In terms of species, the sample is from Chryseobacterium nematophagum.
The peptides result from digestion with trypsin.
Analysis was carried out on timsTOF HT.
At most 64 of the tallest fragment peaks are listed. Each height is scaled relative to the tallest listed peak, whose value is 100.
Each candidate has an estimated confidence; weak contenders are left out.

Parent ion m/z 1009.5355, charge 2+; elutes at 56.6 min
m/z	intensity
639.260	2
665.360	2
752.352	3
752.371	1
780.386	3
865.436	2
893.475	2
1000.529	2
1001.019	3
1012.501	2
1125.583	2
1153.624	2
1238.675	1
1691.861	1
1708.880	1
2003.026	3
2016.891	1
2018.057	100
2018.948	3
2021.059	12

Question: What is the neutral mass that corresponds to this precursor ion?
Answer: 2017.056 Da, which is the difference m/z − 1.00728 multiplied by 2.

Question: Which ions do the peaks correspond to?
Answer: 665.360 [y5], 780.386 [y6 +D], 893.475 [y7 +I], 1153.624 [y9 +FL], 639.260 [b5], 752.352 [b6 +I], 865.436 [b7 +L], 1012.501 [b8 +F], 1125.583 [b9 +L], 1238.675 [b10 +I], 1708.880 [b14], 1691.861 [b14-NH3], 1000.529 [precursor-H2O++], 1001.019 [precursor-NH3++], 2018.057 [precursor]

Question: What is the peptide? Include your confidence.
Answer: C[Carbamidomethyl]LNHNILFLIDNQLYK
Reliability: confident

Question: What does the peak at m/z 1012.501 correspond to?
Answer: m/z: 1012.501 | Ion: b8 | Description: the first 8 residues (CLNHNILF), charge 1+

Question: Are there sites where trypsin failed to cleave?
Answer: Missed sites: 0.